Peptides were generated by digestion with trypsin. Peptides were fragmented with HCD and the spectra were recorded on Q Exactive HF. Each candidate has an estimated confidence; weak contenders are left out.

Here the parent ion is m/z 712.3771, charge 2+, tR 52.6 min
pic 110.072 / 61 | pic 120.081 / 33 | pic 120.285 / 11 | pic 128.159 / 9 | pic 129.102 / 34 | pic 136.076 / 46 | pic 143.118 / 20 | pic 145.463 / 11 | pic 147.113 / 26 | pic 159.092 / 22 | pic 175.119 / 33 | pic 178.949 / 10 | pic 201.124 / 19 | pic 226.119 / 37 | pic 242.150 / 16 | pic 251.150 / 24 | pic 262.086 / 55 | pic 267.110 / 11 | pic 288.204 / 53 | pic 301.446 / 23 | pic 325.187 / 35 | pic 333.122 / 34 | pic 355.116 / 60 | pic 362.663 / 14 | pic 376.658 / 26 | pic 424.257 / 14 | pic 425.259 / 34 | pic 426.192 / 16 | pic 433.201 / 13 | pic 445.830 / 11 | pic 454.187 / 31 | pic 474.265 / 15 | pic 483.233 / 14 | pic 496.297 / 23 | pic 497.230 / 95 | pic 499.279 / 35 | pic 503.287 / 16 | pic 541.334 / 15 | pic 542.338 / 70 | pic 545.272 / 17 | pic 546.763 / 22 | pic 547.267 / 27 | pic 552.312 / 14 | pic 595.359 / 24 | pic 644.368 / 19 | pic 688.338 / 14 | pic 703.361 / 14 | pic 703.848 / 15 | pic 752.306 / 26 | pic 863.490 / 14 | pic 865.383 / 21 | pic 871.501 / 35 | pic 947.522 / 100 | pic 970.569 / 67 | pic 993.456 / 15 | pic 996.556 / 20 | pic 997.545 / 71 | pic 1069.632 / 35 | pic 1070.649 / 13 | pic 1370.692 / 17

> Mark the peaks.
m/z 175.119: y1
m/z 288.204: y2
m/z 644.368: y6
m/z 871.501: y8
m/z 970.569: y9
m/z 1069.632: y10
m/z 355.116: b3
m/z 454.187: b4
m/z 426.192: a4
m/z 242.150: IGA internal
m/z 110.072: immonium H

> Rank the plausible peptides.
GC(cam)HVVNIGALDLR [0.99]

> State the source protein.
Plastin-3 (pls3, Q6DG81), residues 204 to 216.

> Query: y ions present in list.
y1, y2, y6, y8, y9 and y10.

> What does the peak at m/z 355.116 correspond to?
What appears at m/z 355.116 is b3, namely the first 3 residues (GCH), charge 1+.

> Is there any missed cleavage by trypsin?
No missed sites.